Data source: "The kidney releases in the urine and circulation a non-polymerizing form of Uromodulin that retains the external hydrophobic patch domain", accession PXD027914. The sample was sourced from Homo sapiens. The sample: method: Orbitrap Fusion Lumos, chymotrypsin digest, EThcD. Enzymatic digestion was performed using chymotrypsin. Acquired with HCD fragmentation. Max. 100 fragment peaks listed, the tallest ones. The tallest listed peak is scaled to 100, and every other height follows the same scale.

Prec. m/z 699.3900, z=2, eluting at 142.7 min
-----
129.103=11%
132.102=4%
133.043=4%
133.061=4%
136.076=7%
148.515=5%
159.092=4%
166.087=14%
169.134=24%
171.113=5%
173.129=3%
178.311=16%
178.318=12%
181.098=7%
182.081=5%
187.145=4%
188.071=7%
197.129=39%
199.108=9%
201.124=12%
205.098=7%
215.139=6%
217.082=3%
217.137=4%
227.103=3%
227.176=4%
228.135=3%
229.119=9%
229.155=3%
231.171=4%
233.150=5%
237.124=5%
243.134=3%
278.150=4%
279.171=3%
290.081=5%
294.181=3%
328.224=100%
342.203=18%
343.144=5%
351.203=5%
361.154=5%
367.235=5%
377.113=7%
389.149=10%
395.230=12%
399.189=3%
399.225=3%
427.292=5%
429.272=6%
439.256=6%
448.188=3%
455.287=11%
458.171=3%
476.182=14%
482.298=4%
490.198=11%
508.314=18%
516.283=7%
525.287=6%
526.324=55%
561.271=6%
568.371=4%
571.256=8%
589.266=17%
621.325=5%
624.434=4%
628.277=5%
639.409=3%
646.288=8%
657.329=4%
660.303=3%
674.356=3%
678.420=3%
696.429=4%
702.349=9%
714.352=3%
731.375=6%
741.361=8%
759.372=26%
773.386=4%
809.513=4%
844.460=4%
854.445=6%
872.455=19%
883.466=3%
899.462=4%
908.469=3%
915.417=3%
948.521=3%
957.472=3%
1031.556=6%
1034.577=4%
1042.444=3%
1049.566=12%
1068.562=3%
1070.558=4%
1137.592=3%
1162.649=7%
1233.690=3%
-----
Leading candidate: LSC[Carbamidomethyl]EVIGIPTPVL, confident
Share of listed intensity explained: 63% | Bond coverage: 11 of 12 | Stretches of unproven order: L1-S2
Peak annotations:
132.102  y1
133.043  imm C(cam)
169.134  internal PV-CO
171.113  internal IG
173.129  a2
181.098  internal PT-H2O
197.129  internal PV
199.108  internal PT
201.124  b2
229.119  internal EV
231.171  y2
290.081  internal C[Carbamidomethyl]E
328.224  y3
342.203  internal EVI
343.144  b3-H2O
361.154  b3
377.113  internal SC[Carbamidomethyl]E
389.149  internal C[Carbamidomethyl]EV
395.230  internal PTPV
399.225  internal EVIG
429.272  y4
476.182  internal SC[Carbamidomethyl]EV
490.198  b4
508.314  y5-H2O
526.324  y5
561.271  a5
571.256  b5-H2O
589.266  b5
639.409  y6
674.356  a6
678.420  y7-H2O
696.429  y7
702.349  b6
731.375  a7
741.361  b7-H2O
759.372  b7
809.513  y8
844.460  a8
854.445  b8-H2O
872.455  b8
1070.558  b10